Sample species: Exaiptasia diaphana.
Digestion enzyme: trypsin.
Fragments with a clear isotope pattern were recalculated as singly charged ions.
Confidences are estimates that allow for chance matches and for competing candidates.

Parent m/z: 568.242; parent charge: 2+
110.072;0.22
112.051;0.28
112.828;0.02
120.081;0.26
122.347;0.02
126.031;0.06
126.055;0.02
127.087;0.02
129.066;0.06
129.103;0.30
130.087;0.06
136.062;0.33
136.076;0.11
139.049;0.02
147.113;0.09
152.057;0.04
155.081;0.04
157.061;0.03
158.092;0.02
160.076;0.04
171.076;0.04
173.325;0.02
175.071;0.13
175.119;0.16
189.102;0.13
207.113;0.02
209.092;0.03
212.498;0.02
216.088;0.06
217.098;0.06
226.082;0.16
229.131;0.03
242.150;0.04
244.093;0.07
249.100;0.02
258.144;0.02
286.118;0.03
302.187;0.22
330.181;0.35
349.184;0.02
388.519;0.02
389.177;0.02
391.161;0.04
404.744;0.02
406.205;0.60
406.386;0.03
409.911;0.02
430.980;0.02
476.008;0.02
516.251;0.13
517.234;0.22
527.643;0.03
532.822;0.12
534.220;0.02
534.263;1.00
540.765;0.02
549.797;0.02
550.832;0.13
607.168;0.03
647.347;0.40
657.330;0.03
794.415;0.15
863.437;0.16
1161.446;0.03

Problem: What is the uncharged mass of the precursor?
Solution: It comes to 1134.469 Da, via (m/z − 1.00728) × 2.

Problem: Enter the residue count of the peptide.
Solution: The peptide has 10 residues.

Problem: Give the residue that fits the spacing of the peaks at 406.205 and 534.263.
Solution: The two peaks differ by 128.058; this matches glutamine (Q), residue mass 128.059.

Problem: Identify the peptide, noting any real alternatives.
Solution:
  SSS[Phospho]FIQGSSR, probability 98%

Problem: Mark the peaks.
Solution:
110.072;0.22 unassigned
112.051;0.28 unassigned
112.828;0.02 unassigned
120.081;0.26 imm F
122.347;0.02 unassigned
126.031;0.06 unassigned
126.055;0.02 unassigned
127.087;0.02 unassigned
129.066;0.06 unassigned
129.103;0.30 unassigned
130.087;0.06 unassigned
136.062;0.33 unassigned
136.076;0.11 unassigned
139.049;0.02 unassigned
147.113;0.09 unassigned
152.057;0.04 unassigned
155.081;0.04 unassigned
157.061;0.03 b(2)-H2O+
158.092;0.02 y(1)-NH3+
160.076;0.04 unassigned
171.076;0.04 unassigned
173.325;0.02 unassigned
175.071;0.13 b(2)+
175.119;0.16 y(1)+
189.102;0.13 unassigned
207.113;0.02 unassigned
209.092;0.03 unassigned
212.498;0.02 unassigned
216.088;0.06 unassigned
217.098;0.06 unassigned
226.082;0.16 unassigned
229.131;0.03 unassigned
242.150;0.04 internal-IQ
244.093;0.07 b(3)-H3PO4+
249.100;0.02 unassigned
258.144;0.02 unassigned
286.118;0.03 unassigned
302.187;0.22 unassigned
330.181;0.35 unassigned
349.184;0.02 y(3)+
388.519;0.02 unassigned
389.177;0.02 y(4)-NH3+
391.161;0.04 b(4)-H3PO4+
404.744;0.02 unassigned
406.205;0.60 y(4)+
406.386;0.03 unassigned
409.911;0.02 unassigned
430.980;0.02 unassigned
476.008;0.02 unassigned
516.251;0.13 y(5)-H2O+
517.234;0.22 y(5)-NH3+
527.643;0.03 unassigned
532.822;0.12 unassigned
534.220;0.02 unassigned
534.263;1.00 y(5)+
540.765;0.02 unassigned
549.797;0.02 unassigned
550.832;0.13 unassigned
607.168;0.03 unassigned
647.347;0.40 y(6)+
657.330;0.03 unassigned
794.415;0.15 y(7)+
863.437;0.16 y(8)-H3PO4+
1161.446;0.03 unassigned